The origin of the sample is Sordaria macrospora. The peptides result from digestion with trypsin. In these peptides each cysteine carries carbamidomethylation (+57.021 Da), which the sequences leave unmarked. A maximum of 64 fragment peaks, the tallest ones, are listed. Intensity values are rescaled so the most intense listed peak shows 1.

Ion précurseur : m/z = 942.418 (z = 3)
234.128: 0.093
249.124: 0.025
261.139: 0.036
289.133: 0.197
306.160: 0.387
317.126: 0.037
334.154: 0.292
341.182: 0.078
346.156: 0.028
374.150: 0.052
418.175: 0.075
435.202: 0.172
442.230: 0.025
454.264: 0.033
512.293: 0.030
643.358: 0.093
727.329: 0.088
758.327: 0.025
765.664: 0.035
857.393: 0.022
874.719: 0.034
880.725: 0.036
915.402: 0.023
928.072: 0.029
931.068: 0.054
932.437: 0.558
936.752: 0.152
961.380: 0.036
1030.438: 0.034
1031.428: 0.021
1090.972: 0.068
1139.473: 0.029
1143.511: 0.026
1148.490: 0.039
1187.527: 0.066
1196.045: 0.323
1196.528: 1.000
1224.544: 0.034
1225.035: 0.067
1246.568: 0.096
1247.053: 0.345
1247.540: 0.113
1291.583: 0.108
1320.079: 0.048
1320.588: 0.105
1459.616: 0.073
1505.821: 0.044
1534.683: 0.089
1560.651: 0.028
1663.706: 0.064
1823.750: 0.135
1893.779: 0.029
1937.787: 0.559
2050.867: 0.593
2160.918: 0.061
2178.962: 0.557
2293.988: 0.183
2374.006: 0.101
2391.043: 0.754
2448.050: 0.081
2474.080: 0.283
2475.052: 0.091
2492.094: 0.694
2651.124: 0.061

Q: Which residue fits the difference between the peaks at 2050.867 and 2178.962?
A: Spacing 128.095 -> lysine (K), residue mass 128.095.

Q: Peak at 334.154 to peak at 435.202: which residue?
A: The two peaks differ by 101.048; this matches threonine (T), residue mass 101.048.

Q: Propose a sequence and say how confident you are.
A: WFTPDKLNCENEMLDCENPTRR
ID confidence: 99%

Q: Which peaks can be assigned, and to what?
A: int. FT 249.124; a2 306.160; b2 334.154; int. PDK 341.182; b3 435.202; int. TPDK 442.230; int. PDKL 454.264; y4-NH3 512.293; y5 643.358; y7-NH3 915.402; y7 932.437; prec-NH3+++ 936.752; y8-NH3 1030.438; y9-NH3 1143.511; y19-NH3++ 1187.527; b10 1291.583; y21++ 1320.079; y21++ 13C 1320.588; y13 1663.706; y14 1823.750; y15 1937.787; y16 2050.867; y17 2178.962; y18 2293.988; y19-NH3 2374.006; y19 2391.043; y20-H2O 2474.080; y20-NH3 2475.052; y20 2492.094; b21 2651.124

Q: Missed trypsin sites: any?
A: After K6 and R21; 2 in total.